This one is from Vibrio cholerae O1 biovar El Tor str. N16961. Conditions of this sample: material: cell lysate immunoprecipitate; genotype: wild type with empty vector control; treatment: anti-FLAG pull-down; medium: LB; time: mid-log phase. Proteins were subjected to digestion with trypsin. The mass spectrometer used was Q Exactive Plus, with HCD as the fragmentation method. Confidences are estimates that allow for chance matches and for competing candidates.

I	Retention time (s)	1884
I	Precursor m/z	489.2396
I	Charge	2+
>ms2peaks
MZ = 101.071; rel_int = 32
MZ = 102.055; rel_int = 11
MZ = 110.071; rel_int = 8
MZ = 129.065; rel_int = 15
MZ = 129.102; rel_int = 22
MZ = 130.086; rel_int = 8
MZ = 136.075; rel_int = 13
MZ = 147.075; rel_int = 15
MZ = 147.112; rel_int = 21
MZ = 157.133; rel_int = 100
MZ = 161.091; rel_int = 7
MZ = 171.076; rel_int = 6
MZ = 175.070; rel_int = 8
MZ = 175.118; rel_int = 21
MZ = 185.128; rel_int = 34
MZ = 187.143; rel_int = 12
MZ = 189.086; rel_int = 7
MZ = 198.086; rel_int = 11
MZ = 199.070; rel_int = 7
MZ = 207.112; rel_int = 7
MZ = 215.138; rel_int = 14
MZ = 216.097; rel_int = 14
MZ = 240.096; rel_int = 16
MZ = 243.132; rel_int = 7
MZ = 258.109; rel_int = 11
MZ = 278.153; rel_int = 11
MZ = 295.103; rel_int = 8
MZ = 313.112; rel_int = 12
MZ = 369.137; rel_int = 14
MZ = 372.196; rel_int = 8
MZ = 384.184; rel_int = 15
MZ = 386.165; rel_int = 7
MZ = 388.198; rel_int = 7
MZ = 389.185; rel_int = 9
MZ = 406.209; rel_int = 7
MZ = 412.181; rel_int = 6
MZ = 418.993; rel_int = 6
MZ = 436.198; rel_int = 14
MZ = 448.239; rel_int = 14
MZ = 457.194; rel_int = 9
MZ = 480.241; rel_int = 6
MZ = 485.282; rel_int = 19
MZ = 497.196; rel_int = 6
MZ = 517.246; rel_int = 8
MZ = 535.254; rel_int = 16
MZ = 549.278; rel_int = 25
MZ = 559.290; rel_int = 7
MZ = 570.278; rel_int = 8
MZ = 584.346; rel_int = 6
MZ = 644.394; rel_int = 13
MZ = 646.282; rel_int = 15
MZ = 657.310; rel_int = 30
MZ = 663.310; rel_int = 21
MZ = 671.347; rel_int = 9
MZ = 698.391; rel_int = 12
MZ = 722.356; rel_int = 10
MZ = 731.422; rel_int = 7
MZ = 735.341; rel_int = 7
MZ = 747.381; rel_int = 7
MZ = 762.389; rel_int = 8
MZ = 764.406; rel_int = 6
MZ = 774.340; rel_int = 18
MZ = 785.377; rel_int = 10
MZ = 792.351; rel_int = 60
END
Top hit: ALEQEQMK via the M+1 peak (probable, 90%); else QSNVLNM[+15.9949]R (outside chance, 5%)
The evidence is split between these peptides.
Modified residues: none
Elemental formula: C40H69N11O15S
Monoisotopic mass: 975.4695 Da
Matched intensity: 45%
Residues whose order the peaks leave open: A1-L2
Peak annotations for the leading candidate: imm. Q = 101.071, imm. E = 102.055, y1-H2O = 129.102, y1-NH3 = 130.086, y1 = 147.112, a2 = 157.133, b2 = 185.128, y2 = 278.153, int QEQ = 386.165, y3-H2O = 388.198, y3-NH3 = 389.185, y3 = 406.209, y4-H2O = 517.246, y4 = 535.254, y5-NH3 = 646.282, y5 = 663.310, y6-H2O = 774.340, y6 = 792.351